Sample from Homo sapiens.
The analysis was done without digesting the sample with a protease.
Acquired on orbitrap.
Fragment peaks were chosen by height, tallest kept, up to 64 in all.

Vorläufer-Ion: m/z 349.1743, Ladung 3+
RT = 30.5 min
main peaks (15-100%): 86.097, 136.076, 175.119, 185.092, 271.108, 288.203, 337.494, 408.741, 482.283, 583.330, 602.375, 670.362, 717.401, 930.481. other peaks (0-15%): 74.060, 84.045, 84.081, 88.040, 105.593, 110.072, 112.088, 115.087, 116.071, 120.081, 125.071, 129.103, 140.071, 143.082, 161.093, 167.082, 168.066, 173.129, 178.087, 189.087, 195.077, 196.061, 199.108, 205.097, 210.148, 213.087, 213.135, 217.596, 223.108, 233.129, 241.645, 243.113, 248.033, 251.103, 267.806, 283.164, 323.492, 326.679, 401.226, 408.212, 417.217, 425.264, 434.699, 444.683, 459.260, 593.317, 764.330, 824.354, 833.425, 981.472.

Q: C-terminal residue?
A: R (arginine).

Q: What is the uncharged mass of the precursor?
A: 1044.501 Da, i.e. (m/z − 1.00728) × 3.

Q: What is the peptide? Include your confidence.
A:
#1 DPYSTGHLR, probability 0.99

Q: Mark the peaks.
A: Imm-T (74.060), Imm-L/I (86.097), a1 (88.040), Imm-H (110.072), Imm-R-NH3 (112.088), Imm-Y (136.076), int ST-CO (161.093), y1 (175.119), a2 (185.092), int ST (189.087), b2-H2O (195.077), b2 (213.087), y3++ (213.135), int YS-CO (223.108), y4-NH3++ (233.129), y4++ (241.645), int YS (251.103), y5-H2O++ (283.164), y2 (288.203), y6-H2O++ (326.679), y7-H2O++ (408.212), y7++ (417.217), y3 (425.264), y4 (482.283), y5 (583.330), y6 (670.362), y7 (833.425), y8 (930.481)

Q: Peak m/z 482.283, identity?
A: m/z 482.283 = y4; the last 4 residues (GHLR), charge 1+.